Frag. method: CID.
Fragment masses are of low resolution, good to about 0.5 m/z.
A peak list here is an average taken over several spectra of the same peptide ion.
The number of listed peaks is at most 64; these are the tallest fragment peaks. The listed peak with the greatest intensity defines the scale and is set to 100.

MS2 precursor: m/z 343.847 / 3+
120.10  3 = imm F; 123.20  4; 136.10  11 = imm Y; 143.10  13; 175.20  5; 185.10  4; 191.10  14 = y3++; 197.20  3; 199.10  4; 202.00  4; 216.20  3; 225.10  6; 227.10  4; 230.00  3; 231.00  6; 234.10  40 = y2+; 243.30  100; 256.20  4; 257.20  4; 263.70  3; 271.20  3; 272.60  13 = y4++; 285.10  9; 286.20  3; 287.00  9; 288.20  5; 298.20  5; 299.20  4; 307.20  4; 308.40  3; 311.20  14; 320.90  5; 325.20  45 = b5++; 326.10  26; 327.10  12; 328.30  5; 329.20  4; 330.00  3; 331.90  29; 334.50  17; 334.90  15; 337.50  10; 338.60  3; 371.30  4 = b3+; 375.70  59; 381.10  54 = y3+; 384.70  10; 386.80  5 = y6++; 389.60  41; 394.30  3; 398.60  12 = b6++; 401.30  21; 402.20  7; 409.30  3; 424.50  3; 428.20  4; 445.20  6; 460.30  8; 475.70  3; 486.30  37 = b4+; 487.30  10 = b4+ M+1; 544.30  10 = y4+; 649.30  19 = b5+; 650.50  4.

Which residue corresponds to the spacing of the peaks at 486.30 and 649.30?
A residue mass of 163.06, that of tyrosine (Y), matches the observed gap of 163.00.

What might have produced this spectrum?
KELDYFSK, 98%